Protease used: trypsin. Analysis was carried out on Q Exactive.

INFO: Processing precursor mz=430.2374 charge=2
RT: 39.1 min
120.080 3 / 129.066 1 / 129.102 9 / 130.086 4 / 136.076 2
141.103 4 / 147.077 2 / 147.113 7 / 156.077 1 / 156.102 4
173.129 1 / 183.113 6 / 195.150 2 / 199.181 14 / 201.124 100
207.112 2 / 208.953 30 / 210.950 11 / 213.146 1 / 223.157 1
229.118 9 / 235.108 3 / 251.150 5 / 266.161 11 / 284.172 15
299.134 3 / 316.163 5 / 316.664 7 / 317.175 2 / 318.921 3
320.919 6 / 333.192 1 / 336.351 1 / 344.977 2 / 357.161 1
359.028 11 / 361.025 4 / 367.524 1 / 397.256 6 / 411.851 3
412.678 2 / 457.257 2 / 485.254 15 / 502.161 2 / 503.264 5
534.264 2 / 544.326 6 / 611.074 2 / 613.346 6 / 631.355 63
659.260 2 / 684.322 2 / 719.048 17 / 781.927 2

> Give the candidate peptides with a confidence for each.
DISFLHK
Estimated confidence: 95%

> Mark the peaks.
F immonium at 120.080; y1-H2O at 129.102; y1-NH3 at 130.086; y1 at 147.113; a2 at 201.124; int(SF-CO) at 207.112; int(LH-CO) at 223.157; b2 at 229.118; int(SF) at 235.108; int(LH) at 251.150; y2-H2O at 266.161; y2 at 284.172; y3 at 397.256; int(SFLH) at 485.254; y4 at 544.326; y5-H2O at 613.346; y5 at 631.355

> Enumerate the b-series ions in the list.
b2.

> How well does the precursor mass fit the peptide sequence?
theoretical_mz=430.2373; error=+0.3 ppm.

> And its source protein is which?
60S ribosomal protein L27 (PF3D7_1460700, Q8IKM5), residues 136 to 142.

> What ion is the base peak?
You are looking at a2 at m/z 201.124, which corresponds to the first 2 residues (DI), charge 1+, minus CO.